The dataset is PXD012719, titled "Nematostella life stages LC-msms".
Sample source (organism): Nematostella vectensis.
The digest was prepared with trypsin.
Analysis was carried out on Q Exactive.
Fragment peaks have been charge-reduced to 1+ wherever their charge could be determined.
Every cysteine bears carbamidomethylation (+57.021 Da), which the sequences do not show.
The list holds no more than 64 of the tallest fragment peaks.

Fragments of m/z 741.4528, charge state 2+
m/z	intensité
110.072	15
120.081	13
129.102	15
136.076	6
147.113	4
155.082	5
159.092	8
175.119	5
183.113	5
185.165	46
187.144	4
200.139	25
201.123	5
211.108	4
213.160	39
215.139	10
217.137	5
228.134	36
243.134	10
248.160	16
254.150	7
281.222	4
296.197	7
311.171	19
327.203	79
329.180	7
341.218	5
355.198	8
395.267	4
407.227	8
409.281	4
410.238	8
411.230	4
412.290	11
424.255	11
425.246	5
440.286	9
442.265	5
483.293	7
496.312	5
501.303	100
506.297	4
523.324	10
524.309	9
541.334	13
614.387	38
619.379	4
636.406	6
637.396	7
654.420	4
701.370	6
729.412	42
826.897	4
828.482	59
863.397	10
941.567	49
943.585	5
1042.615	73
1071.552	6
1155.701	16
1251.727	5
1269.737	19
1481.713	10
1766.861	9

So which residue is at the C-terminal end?
K, lysine.

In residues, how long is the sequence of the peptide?
14 residues.

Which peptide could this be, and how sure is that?
VLNLTLVDLPGVTK
Match probability: 0.99

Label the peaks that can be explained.
147.11 [y_1+]; 248.16 [y_2+]; 501.30 [y_5+]; 614.39 [y_6+]; 729.41 [y_7+]; 828.48 [y_8+]; 941.57 [y_9+]; 1042.62 [y_10+]; 1155.70 [y_11+]; 1269.74 [y_12+]; 213.16 [b_2+]; 327.20 [b_3+]; 440.29 [b_4+]; 541.33 [b_5+]; 654.42 [b_6+]; 129.10 [y_1-H2O+]; 483.29 [y_5-H2O+]; 1251.73 [y_12-H2O+]; 523.32 [b_5-H2O+]; 524.31 [b_5-NH3+]; 636.41 [b_6-H2O+]; 637.40 [b_6-NH3+]; 185.17 [a_2+]; 412.29 [a_4+]; 155.08 [internal PG]; 183.11 [internal VT-H2O]; 187.14 [internal LT-CO]; 200.14 [internal LN-CO]; 201.12 [internal VT]; 215.14 [internal LT]; 228.13 [internal LN]; 254.15 [internal PGV]; 311.17 [internal NLT-H2O]; 329.18 [internal NLT]; 341.22 [internal LNL]; 355.20 [internal PGVT]; 442.27 [internal LNLT]

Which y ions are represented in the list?
y1, y2, y5, y6, y7, y8, y9, y10, y11 and y12.

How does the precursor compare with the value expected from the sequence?
The error is +3.1 ppm, given a calculated m/z of 741.4505.

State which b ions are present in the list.
b2, b3, b4, b5 and b6.